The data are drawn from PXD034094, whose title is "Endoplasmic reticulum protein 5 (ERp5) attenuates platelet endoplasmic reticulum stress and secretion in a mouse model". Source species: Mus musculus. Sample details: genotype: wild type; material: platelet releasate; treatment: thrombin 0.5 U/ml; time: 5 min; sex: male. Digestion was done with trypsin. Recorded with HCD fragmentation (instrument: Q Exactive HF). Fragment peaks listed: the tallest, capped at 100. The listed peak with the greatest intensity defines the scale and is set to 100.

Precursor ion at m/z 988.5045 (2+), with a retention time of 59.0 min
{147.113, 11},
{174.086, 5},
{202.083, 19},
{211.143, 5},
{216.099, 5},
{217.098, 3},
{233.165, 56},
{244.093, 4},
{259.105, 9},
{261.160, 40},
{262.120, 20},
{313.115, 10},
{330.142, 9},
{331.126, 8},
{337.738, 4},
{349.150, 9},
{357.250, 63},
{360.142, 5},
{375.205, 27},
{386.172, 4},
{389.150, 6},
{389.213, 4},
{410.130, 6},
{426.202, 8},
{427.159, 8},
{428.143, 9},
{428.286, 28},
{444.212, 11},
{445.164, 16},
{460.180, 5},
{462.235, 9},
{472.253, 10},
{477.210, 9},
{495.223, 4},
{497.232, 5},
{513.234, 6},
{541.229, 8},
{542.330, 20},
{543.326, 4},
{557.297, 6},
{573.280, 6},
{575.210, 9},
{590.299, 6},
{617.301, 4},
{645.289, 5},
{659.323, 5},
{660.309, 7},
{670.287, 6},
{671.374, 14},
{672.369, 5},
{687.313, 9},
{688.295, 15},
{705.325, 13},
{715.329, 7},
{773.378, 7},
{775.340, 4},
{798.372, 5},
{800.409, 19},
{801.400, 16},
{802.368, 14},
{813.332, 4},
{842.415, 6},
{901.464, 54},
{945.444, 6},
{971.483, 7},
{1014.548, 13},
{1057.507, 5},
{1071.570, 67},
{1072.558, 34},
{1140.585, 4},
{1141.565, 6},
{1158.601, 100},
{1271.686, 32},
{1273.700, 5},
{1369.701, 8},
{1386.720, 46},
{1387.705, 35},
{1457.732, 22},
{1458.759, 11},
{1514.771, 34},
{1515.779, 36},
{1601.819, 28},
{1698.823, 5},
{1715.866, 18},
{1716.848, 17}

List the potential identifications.
- IFNSGADLSGITEENAPLK (prob. 99%)

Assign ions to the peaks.
147.11,y1
174.09,int NS-CO
202.08,int NS
211.14,int PL
216.10,int SGA
233.17,a2
244.09,int EN
259.11,int NSG
261.16,b2
262.12,int FN
330.14,int NSGA
331.13,int SGAD
349.15,int FNS
357.25,y3
360.14,int TEE
375.21,b3
428.29,y4
462.24,b4
542.33,y5
590.30,b6
671.37,y6
687.31,b7-H2O
688.30,b7-NH3
705.33,b7
800.41,y7
801.40,y16²⁺
901.46,y8
1014.55,y9
1071.57,y10
1140.59,y11-H2O
1141.57,y11-NH3
1158.60,y11
1271.69,y12
1369.70,y13-NH3
1386.72,y13
1514.77,y15
1515.78,y15 M+1
1601.82,y16

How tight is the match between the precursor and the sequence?
The m/z should be 988.5022 in theory, so the error is +2.3 ppm.